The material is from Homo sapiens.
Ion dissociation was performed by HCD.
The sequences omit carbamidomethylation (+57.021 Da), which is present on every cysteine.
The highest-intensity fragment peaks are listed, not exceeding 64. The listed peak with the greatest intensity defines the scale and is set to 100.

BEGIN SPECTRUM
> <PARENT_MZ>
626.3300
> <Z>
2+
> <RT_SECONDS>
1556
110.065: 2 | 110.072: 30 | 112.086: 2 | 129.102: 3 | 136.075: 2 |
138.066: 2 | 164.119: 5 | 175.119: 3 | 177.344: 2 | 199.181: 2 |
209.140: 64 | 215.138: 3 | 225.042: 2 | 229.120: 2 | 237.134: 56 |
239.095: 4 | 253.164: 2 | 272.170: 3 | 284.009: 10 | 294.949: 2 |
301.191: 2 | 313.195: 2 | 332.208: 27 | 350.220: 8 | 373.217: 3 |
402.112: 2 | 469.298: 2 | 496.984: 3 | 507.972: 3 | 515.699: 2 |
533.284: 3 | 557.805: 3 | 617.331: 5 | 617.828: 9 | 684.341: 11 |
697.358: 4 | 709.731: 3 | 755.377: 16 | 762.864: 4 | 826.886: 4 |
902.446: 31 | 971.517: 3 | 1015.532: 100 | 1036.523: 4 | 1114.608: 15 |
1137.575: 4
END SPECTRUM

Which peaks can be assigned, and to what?
175.119 = y1 | 272.170 = y2 | 373.217 = y3 | 684.341 = y6 | 755.377 = y7 | 902.446 = y8 | 1015.532 = y9 | 1114.608 = y10 | 557.805 = y10^2 | 237.134 = b2 | 350.220 = b3 | 332.208 = b3-H2O | 209.140 = a2 | 617.331 = precursor-H2O^2 | 617.828 = precursor-NH3^2 | 110.072 = imm H | 112.086 = imm R-NH3

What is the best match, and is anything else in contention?
HVLFASSHTPR
ID confidence: fairly confident, 90%
Not ruled out: n/a

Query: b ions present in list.
b2 and b3.